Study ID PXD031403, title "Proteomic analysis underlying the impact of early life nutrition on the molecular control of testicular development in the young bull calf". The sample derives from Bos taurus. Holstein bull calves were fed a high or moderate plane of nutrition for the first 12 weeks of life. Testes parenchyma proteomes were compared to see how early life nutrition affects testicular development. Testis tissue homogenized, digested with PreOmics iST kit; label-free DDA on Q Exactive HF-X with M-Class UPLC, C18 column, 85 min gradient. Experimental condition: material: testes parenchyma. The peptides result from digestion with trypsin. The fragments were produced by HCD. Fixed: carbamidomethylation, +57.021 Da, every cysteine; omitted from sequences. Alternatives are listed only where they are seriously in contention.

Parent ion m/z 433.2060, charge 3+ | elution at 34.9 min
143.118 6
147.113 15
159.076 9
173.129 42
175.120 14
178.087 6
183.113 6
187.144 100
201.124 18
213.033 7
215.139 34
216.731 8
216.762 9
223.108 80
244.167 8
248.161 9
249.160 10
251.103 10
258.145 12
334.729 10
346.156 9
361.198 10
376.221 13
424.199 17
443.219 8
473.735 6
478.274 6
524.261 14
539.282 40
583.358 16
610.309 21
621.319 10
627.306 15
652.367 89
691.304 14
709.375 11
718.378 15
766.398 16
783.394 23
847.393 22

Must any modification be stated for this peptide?
Yes. The peptide carries the following: oxidation on M8.

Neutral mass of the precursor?
Taking the proton mass 1.00728 off the m/z and then multiplying by 3 gives 1296.596 Da.

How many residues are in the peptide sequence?
It has 11 residues.

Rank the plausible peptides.
SYTVGVTM(+15.99)MHR
Reliability: fairly high, 95%

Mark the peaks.
- 175.120: y(1)+
- 223.108: a(2)+
- 251.103: b(2)+
- 258.145: int. TVG
- 346.156: y(5)++
- 424.199: y(7)++
- 443.219: y(3)+
- 473.735: y(8)++
- 524.261: y(9)++
- 627.306: y(5)-CH4SO+
- 691.304: y(5)+
- 783.394: y(7)-CH4SO+
- 847.393: y(7)+

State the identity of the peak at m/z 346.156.
Ion: y(5)++. m/z: 346.156. Corresponds to the last 5 residues (TMMHR), charge 2+.

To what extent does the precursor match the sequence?
Compared with the calculated m/z (433.2058), the error amounts to +0.5 ppm.

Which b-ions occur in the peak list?
b2.

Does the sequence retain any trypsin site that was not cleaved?
No missed cleavages.